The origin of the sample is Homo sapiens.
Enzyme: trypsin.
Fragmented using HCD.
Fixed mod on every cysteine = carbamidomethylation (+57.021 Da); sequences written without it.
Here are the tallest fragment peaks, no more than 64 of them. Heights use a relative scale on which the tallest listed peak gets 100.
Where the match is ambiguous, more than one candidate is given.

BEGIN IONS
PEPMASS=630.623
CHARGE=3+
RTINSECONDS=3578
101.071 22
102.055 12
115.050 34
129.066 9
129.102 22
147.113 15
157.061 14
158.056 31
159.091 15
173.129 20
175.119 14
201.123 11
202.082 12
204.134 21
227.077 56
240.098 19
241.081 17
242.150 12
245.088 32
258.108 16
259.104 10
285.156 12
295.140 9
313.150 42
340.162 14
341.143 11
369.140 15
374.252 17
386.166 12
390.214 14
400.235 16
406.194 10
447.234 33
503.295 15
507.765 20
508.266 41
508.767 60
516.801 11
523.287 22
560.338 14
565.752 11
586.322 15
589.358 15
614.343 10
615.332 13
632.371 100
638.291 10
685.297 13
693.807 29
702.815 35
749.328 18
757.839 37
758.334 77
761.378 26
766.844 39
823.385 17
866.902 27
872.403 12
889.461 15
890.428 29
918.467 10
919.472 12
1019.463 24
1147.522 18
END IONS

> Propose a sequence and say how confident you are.
[Carbamyl]-NSLQEQQEEEEEARK [near certain]

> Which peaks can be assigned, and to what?
101.071 (imm Q), 102.055 (imm E), 129.102 (y1-18), 147.113 (y1), 158.056 (b1), 173.129 (internal SL-28), 201.123 (internal SL), 227.077 (b2-18), 240.098 (internal QE-18), 242.150 (internal LQ), 245.088 (b2), 258.108 (internal QE), 340.162 (b3-18), 341.143 (b3-17), 374.252 (y3), 386.166 (internal QEQ), 503.295 (y4), 565.752 (y9-17^2), 638.291 (y10^2), 693.807 (y11-18^2), 702.815 (y11^2), 757.839 (y12-18^2), 758.334 (y12-17^2), 761.378 (y6), 766.844 (y12^2), 823.385 (y13^2), 866.902 (y14^2), 872.403 (y7-18), 890.428 (y7), 1019.463 (y8), 1147.522 (y9)

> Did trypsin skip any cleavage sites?
Yes, 1: after R14.

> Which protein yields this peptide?
Myosin-10 (MYH10, P35580), residues 1346 to 1360.

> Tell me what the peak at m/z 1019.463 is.
Assignment for m/z 1019.463: y8, i.e. the last 8 residues (EEEEEARK), charge 1+.

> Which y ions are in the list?
y1, y3, y4, y6, y7, y8, y9, y10, y11, y12, y13 and y14.